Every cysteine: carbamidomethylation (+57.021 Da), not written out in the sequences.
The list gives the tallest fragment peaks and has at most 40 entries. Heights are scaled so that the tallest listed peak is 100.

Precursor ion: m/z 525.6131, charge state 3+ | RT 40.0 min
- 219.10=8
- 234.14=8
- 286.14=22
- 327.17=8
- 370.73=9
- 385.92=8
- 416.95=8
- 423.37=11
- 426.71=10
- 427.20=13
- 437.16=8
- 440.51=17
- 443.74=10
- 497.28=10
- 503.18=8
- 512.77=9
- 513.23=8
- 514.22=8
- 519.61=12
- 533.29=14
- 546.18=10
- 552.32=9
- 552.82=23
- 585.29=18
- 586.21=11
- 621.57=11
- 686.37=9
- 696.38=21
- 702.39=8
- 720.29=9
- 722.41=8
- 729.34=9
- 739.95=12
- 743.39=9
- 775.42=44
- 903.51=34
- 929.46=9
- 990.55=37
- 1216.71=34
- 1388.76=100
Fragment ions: {"y13": 1388.76, "y7": 775.42, "y9": 990.55, "y11": 1216.71, "y8": 903.51, "b6": 585.29, "y5": 533.29, "parent-18(3+)": 519.61, "y8-17(2+)": 443.74, "y13-17(2+)": 686.37, "y10(2+)": 552.32, "b10-18(2+)": 512.77, "b9": 929.46, "y2": 234.14}
Match: DAGDILSKELEAVSK [0.50]; DAGDLLSKELEAVSK [0.50]
The sequence fits with Ile and with Leu.

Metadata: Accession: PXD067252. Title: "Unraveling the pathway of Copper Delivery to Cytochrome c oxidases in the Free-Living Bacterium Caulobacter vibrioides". The sample originates from Caulobacter vibrioides NA1000. The sample: strain: NA1000; material: whole cells. The proteins were cleaved with trypsin. Data were collected on timsTOF Pro.